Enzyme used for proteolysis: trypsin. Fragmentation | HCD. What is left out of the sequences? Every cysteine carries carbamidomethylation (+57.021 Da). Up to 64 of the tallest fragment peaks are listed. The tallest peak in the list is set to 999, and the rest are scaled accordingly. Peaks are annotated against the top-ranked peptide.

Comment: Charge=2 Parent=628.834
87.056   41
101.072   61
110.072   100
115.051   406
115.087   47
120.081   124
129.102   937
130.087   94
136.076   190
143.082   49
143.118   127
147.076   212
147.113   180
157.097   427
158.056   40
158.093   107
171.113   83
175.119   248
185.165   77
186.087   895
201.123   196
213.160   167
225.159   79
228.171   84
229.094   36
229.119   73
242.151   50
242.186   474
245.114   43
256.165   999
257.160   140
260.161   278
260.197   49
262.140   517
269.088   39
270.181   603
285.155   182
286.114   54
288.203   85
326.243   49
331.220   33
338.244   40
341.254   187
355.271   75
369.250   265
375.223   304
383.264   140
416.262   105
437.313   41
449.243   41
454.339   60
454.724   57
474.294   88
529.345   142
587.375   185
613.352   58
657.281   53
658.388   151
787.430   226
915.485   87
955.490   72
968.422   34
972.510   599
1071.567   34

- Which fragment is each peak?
  y1 175.119, y2 288.203, y3 416.262, y4 529.345, y5 658.388, y6 787.430, y7 915.485, y8 972.510, b1 115.051, b2 186.087, b3 285.155, y7-18(2+) 449.243, y8-17 955.490, a1 87.056, a2 158.093, a3 257.160, imm(Q) 101.072

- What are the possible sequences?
  (carb)-AAVGQEEIQLR
Reliability: very high, 99%

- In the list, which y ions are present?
  y1, y2, y3, y4, y5, y6, y7 and y8.